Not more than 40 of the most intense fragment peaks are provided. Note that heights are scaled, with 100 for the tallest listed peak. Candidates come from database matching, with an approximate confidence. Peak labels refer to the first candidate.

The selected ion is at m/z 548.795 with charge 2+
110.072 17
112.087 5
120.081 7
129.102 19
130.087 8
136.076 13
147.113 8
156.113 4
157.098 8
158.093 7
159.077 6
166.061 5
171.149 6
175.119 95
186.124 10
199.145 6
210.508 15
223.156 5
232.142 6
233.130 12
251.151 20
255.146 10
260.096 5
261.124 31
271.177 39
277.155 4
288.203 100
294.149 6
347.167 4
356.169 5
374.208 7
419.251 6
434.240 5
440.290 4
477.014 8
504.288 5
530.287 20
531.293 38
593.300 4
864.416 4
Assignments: y1 = 147.113, y2 = 294.149, y4 = 504.288, b2 = 251.151, b5 = 593.300, y1-H2O = 129.102, y1-NH3 = 130.087, y4-CH4SO = 440.290, a2 = 223.156, Imm-H = 110.072
Sequence: LHINDPIM[Oxidation]K (0.90)
Modifications: oxidation on M8
Elemental formula: C48H81N13O14S
Intensity explained: 16%
Cleavages seen: 4 of 8
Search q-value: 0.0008
Species: Bacillus subtilis
Neutral mass: 1095.575 Da
Order not fixed by the main ion series: L1-H2, I3-D5, P6-I7

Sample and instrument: Derived from Bacillus subtilis subsp. subtilis str. 168. The sample: strain: 168. Enzymatic digestion was performed using trypsin. The instrument used was Q Exactive.